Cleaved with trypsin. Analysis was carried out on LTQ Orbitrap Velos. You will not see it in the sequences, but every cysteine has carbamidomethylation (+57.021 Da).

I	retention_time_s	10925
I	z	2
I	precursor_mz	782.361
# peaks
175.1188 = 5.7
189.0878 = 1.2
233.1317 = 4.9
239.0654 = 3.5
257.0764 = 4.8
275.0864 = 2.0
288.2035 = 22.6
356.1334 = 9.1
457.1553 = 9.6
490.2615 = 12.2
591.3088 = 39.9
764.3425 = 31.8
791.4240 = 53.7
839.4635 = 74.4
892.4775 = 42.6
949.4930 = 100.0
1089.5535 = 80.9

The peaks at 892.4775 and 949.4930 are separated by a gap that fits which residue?
That is a gap of 57.0155, so it matches glycine (G) (residue mass 57.0215).

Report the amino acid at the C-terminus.
It is arginine (R).

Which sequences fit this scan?
[-17.0265]-QEDTGTGTSITSDLR (0.99)

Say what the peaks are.
175.1188 y1; 189.0878 int(TS); 288.2035 y2; 457.1553 b4; 490.2615 y4; 591.3088 y5; 791.4240 y7; 892.4775 y8; 949.4930 y9; 1089.5535 y11-H2O

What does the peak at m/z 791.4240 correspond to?
Assignment for m/z 791.4240: y7, i.e. the last 7 residues (SITSDLR), charge 1+.